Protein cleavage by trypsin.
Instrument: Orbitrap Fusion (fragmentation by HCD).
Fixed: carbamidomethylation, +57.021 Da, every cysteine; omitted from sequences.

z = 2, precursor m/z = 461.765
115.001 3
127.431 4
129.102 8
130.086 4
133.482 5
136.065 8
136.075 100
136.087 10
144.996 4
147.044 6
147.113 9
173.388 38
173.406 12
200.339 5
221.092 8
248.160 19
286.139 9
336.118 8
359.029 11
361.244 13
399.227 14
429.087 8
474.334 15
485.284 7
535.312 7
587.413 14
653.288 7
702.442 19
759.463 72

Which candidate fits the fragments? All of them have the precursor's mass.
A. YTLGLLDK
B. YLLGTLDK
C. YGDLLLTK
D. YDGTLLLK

Which one? C, YGDLLLTK.

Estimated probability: 99%
Peak labels: 136.075 [Imm-Y], 759.463 [y7], 248.160 [y2], 702.442 [y6], 474.334 [y4], 399.227 [internal GDLL], 587.413 [y5], 361.244 [y3], 147.113 [y1], 286.139 [internal GDL], 336.118 [b3], 221.092 [b2], 129.102 [y1-H2O], 130.086 [y1-NH3]